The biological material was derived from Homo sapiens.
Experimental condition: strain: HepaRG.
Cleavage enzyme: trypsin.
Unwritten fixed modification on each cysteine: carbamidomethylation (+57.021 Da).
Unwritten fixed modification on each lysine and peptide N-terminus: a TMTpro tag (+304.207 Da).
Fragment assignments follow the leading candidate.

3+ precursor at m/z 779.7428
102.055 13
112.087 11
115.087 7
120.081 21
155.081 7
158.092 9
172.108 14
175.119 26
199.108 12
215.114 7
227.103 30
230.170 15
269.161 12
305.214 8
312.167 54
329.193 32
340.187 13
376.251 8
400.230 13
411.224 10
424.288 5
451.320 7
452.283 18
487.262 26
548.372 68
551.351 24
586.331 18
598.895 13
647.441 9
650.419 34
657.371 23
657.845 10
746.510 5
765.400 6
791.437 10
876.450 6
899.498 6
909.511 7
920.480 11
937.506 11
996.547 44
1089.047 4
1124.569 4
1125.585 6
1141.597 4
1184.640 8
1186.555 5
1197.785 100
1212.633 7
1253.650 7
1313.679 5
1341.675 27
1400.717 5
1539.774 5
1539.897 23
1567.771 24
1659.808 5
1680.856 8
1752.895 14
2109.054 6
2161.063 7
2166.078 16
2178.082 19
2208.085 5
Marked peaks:
y1: 175.119
y3: 329.193
y4: 400.230
y5: 487.262
y6: 586.331
y7: 657.371
y9: 899.498
y10: 996.547
y11: 1125.585
y13: 1253.650
y14: 1400.717
b1: 376.251
b5: 937.506
b7: 1141.597
b8: 1212.633
b9: 1341.675
b11: 1567.771
b12: 1680.856
b13^2: 876.450
y1-NH3: 158.092
y2-NH3: 215.114
y3-NH3: 312.167
b4-NH3: 791.437
b5-NH3: 920.480
b7-NH3: 1124.569
a5: 909.511
a8: 1184.640
a9: 1313.679
a11: 1539.774
int. PG: 155.081
int. EP-CO: 199.108
int. EP: 227.103
int. PEL: 340.187
int. PELA: 411.224
Imm-E: 102.055
Imm-R-NH3: 112.087
Imm-F: 120.081
tag ion: 305.214
Candidates, best first:
* AFREEFGAEPELAVSAPGR [confident, 99%]
Modifications: only the fixed ones | Precursor mass error: -0.8 ppm | Bond coverage: 14 of 18 | Source protein: Galactokinase (GALK1, P51570) | Protein positions: 19-37 | Species: Homo sapiens | Precursor neutral mass: 2336.207 Da